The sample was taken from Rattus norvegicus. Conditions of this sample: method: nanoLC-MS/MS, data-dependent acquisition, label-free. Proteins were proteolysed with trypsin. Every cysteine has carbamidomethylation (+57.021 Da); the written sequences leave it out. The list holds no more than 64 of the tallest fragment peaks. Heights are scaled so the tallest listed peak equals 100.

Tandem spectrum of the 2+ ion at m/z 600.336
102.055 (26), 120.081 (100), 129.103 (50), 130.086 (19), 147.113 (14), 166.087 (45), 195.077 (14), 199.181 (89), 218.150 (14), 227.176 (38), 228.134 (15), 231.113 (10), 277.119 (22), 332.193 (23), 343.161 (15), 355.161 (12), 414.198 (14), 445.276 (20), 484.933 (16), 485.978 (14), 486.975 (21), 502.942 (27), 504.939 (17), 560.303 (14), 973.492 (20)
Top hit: ILADNLDLNAK (confidence 99%)
Matched intensity: 49%
From protein: Meprin A subunit alpha (Mep1a, Q64230)
Protein's organism: Rattus norvegicus
Cleavage: one end was not made by the enzyme
Assignments: 147.113 = y1 +K, 218.150 = y2 +A, 332.193 = y3 +N, 445.276 = y4 +L, 560.303 = y5 +D, 973.492 = y9, 227.176 = b2 +IL, 129.103 = y1-18, 130.086 = y1-17, 199.181 = a2, 343.161 = int(DNL), 414.198 = int(LADN)